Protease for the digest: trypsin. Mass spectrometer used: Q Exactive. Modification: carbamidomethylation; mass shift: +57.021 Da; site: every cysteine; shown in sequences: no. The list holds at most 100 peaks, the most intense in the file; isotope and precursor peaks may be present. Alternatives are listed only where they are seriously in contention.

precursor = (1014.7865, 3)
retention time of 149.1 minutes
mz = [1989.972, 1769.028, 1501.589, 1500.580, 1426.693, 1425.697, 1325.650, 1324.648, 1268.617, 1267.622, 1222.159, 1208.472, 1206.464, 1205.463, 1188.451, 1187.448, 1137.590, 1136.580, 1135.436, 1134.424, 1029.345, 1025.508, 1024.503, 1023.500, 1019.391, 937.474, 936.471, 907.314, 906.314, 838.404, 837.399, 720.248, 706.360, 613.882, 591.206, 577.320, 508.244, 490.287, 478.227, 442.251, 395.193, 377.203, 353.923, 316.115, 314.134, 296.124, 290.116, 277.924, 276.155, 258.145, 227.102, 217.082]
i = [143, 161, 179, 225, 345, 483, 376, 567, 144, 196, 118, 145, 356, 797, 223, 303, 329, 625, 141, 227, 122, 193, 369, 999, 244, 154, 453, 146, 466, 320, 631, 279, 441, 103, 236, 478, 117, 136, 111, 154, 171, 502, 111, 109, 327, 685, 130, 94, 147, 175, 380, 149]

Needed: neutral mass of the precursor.
3041.338 Da; that is (m/z − 1.00728) times 3.

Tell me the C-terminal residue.
K (lysine).

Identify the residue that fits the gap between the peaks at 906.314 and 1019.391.
The gap is 113.077, which matches leucine or isoleucine (L/I), residue mass 113.084.

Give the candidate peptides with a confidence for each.
  TDMGGEEGEIDAPESVTGMLSVMESLTEK, secure, 99%

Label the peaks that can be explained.
217.082: b2 | 227.102: int PE | 258.145: y2-H2O | 276.155: y2 | 290.116: int TGM | 296.124: int PES-H2O | 314.134: int PES | 316.115: int GEE | 377.203: y3 | 490.287: y4 | 577.320: y5 | 591.206: b6 | 706.360: y6 | 720.248: b7 | 837.399: y7 | 838.404: y7 isotope | 906.314: b9 | 907.314: b9 isotope | 936.471: y8 | 937.474: y8 isotope | 1019.391: b10 | 1023.500: y9 | 1024.503: y9 isotope | 1025.508: y9 2nd isotope | 1134.424: b11 | 1135.436: b11 isotope | 1136.580: y10 | 1137.590: y10 isotope | 1187.448: b12-H2O | 1188.451: b12-H2O isotope | 1205.463: b12 | 1206.464: b12 isotope | 1267.622: y11 | 1268.617: y11 isotope | 1324.648: y12 | 1325.650: y12 isotope | 1425.697: y13 | 1426.693: y13 isotope | 1500.580: b15-H2O | 1501.589: b15-H2O isotope

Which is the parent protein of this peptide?
C-factor-like (LOC115575887, A0A671YXL5), residues 213 to 241; the same sequence is also encoded elsewhere (other genes: 2).

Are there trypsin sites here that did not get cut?
There are none.

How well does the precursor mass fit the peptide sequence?
Taking 1014.7874 as the calculated m/z, the error equals -0.9 ppm.